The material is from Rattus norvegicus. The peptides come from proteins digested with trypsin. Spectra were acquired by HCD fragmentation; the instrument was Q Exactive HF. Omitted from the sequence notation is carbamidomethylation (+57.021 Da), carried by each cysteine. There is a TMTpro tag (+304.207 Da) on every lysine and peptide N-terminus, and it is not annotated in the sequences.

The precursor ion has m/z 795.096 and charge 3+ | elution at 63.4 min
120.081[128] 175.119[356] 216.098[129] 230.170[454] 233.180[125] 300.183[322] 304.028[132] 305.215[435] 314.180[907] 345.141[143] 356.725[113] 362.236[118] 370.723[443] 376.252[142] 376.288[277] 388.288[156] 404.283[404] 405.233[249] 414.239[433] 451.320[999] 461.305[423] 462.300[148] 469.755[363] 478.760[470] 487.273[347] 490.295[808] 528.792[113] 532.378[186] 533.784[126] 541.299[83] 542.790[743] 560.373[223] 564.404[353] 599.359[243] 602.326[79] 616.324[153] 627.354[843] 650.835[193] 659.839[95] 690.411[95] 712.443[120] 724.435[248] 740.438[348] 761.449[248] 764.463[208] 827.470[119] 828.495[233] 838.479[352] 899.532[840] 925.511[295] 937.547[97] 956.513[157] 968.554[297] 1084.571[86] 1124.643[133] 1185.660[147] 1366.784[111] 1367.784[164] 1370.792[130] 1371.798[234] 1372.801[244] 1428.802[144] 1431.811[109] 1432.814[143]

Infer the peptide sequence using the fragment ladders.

The neutral mass calculated from the precursor m/z 795.096 and charge 3+ is 2382.266 Da.

From a start of water plus a proton (19.018), the y ions read from the C-terminal end:
y1 451.320: +432.302 = K(+304.21)
y2 564.404: +113.084 = L/I
y3 724.435: +160.031 = C(+57.02)
y4 838.479: +114.044 = N
y5 937.547: +99.068 = V
From the last y ion to the intact peptide (MH+): 1445.73 = an unresolved gap

In the b series, reading runs from the N-terminus and begins at a proton (1.007):
b1 362.236: +361.229 = G with the terminal +304.21
b2 490.295: +128.059 = Q
b3 627.354: +137.059 = H
b4 740.438: +113.084 = L/I
b5 827.470: +87.032 = S
b6 956.513: +129.043 = E
b7 1084.571: +128.058 = Q

Given the precursor mass, the b ion at 1084.571 and the y ion at 937.547 break bonds that are 362.16 apart: an unresolved gap

From these steps alone: GQHLSEQ<362.16>VNCLK. Read L as L or I.

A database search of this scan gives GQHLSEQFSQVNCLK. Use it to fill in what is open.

Gap 362.16 -> FSQ (362.159)
Total: 2382.261 Da calculated, 2382.266 Da from the precursor.

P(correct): 99%
Labelled peaks:
  120.081 imm. F
  216.098 int. SQ
  305.215 tag ion
  314.180 b3^2
  345.141 int. SEQ
  362.236 b1
  370.723 b4^2
  405.233 b5-H2O^2
  414.239 b5^2
  451.320 y1
  462.300 a2
  469.755 b6-H2O^2
  478.760 b6^2
  490.295 b2
  533.784 b7-H2O^2
  542.790 b7^2
  564.404 y2
  599.359 a3
  616.324 b8^2
  627.354 b3
  650.835 b9-H2O^2
  659.839 b9^2
  712.443 a4
  724.435 y3
  740.438 b4
  827.470 b5
  838.479 y4
  937.547 y5
  956.513 b6
  1084.571 b7